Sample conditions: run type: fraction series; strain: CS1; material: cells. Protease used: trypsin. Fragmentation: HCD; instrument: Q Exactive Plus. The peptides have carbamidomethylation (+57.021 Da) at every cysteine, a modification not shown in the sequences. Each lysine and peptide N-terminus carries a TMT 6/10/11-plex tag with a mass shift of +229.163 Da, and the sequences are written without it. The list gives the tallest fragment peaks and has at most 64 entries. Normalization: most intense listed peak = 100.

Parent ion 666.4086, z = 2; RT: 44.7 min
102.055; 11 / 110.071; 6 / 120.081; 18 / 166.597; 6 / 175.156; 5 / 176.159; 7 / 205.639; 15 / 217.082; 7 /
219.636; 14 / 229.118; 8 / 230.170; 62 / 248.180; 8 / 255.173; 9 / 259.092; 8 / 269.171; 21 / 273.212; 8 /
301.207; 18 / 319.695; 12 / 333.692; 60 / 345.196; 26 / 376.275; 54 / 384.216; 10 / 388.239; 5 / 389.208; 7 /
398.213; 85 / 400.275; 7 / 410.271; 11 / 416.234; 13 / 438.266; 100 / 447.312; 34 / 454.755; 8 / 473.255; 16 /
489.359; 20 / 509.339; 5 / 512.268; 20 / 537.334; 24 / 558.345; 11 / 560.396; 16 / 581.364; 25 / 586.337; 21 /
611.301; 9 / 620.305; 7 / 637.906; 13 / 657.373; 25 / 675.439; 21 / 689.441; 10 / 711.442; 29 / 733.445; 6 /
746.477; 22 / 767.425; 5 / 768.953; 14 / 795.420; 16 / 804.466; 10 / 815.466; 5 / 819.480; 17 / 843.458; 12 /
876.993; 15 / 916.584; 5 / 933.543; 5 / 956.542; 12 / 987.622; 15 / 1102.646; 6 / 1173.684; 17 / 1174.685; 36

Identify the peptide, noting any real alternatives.
DAGIAWLK
Match probability: 99%

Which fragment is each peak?
230.170,cleaved tag
345.196,b1
376.275,y1
388.239,a2
416.234,b2
473.255,b3
489.359,y2
558.345,a4
586.337,b4
657.373,b5
675.439,y3
746.477,y4
815.466,a6
843.458,b6
916.584,y6
956.542,b7
987.622,y7
Another precursor seems to contribute: AHVEELDTDFIKDELAK (4+, m/z 665.88): b2 438.266, y2 447.312, b3 537.334, y3 560.396, y4 689.441, b5 795.420, y5 804.466